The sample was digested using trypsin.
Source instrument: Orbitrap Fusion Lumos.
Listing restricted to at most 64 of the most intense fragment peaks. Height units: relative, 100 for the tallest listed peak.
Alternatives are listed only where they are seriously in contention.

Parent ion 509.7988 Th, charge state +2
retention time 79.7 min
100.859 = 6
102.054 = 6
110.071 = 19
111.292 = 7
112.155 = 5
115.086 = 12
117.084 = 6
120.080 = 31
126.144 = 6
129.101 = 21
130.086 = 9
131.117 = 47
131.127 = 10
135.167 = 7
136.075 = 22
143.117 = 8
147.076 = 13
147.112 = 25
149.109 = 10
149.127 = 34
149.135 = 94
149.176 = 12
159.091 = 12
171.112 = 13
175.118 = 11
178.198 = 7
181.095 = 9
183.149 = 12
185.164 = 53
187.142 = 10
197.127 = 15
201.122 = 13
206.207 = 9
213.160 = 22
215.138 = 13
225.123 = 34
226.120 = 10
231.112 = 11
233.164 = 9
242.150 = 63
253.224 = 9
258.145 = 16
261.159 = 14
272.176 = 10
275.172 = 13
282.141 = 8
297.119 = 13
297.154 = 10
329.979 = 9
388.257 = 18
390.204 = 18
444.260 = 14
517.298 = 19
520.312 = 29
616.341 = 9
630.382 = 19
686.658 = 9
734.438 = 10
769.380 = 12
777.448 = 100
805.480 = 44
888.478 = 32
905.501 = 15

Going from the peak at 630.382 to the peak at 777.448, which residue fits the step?
The spacing of 147.066 matches phenylalanine (F), whose residue mass is 147.068.

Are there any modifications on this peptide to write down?
No, none to report.

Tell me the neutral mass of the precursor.
The m/z less the proton mass (1.00728), all multiplied by 2, is 1017.583 Da.

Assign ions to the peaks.
y6 = 777.448 | b2 = 242.150 | b2-NH3 = 225.123 | y7-NH3 = 888.478 | immonium F = 120.080 | y1 = 147.112 | y1-H2O = 129.101 | y4 = 517.298 | y5 = 630.382 | y3 = 388.257 | FLE internal = 390.204 | y2-NH3 = 258.145 | y7 = 905.501 | y7-H2O++ = 444.260 | y2 = 275.172 | y1-NH3 = 130.086 | immonium E = 102.054

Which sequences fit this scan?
{"LQFLELQK": "99%"}

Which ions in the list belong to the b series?
b2.

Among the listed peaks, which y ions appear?
y1, y2, y3, y4, y5, y6 and y7.

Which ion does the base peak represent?
m/z 777.448 represents y6, namely the last 6 residues (FLELQK), charge 1+.

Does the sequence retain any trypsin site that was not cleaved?
No missed sites.